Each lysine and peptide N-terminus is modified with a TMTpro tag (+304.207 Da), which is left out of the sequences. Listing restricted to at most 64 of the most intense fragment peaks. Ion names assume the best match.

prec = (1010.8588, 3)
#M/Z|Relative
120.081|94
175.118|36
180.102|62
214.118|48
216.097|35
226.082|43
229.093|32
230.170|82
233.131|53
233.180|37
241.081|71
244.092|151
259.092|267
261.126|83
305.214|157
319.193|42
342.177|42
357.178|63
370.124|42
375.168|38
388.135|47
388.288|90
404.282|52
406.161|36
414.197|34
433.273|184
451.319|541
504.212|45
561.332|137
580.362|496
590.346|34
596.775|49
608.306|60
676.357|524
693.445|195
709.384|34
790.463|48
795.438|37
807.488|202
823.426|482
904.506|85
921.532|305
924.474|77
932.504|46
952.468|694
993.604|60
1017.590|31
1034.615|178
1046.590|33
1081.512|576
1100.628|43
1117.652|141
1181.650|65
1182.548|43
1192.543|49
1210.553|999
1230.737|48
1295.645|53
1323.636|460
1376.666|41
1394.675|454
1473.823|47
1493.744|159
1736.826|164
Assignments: Imm-F (120.081), int. VN (214.118), int. QD-CO (216.097), int. NN (229.093), int. IM(+15.99)-CO (233.131), int. EE-H2O (241.081), int. QD (244.092), int. EE (259.092), int. IM(+15.99) (261.126), cleaved tag (305.214), int. LNN (342.177), int. NEI (357.178), int. EEE-H2O (370.124), int. M(+15.99)LN (375.168), int. EEE (388.135), int. FEE (406.161), int. AVNE (414.197), b1 (433.273), y1 (451.319), int. NEIM(+15.99) (504.212), b2 (561.332), y2 (580.362), b3 (676.357), y3 (693.445), y4-NH3 (790.463), y4 (807.488), b4 (823.426), y5-NH3 (904.506), y5 (921.532), a5 (924.474), b5 (952.468), y6-NH3 (1017.590), y6 (1034.615), b6 (1081.512), y7-CH4SO (1117.652), y7 (1181.650), b7-H2O (1192.543), b7 (1210.553), y8-CH4SO (1230.737), a8 (1295.645), b8 (1323.636), b9-H2O (1376.666), b9 (1394.675), y10-CH4SO (1473.823), b10 (1493.744), b12 (1736.826)
Best match: QQDFEEELAVNEIM(+15.99)LNNLEK (0.99)
Modifications: oxidation on M14
Molecular formula: C119[13C]14H214N28[15N]4O45S
Share of listed intensity explained: 91%
Cleavages seen: 18 of 19
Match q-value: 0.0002
Protein: Spectrin alpha chain, erythrocytic 1 (Spta1, P08032)
Protein positions: 621-640
Protein's organism: Mus musculus
Measured neutral mass: 3029.555 Da

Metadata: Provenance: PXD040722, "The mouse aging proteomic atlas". Derived from Mus musculus. Experimental condition: strain: C57BL/6J; genotype: wild type; mixed in run: ages 6, 15, 24 and 30 months. Proteolysis: trypsin. Mass spectrometer used: Orbitrap Fusion Lumos.